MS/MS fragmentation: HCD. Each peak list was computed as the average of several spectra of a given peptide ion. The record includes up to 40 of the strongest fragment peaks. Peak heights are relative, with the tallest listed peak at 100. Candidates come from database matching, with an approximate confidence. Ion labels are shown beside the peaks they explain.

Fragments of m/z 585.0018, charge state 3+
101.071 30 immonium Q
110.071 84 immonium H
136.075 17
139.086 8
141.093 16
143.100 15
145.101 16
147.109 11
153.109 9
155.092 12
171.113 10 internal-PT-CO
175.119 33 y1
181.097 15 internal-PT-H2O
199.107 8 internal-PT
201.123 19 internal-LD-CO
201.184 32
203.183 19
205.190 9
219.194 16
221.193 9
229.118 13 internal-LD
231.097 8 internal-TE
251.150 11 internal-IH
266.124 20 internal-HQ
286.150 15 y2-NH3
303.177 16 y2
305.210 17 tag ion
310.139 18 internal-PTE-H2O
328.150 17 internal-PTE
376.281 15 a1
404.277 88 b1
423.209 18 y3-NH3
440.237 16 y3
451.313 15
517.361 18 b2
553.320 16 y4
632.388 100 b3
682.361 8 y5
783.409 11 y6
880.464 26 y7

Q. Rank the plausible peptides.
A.
#1 [+304.2054]-VLDIQPTEIHQR	high, 99%

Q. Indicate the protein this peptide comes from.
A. Fructose-1,6-bisphosphatase 1, chloroplastic (CFBP1, P25851), residues 387 to 398.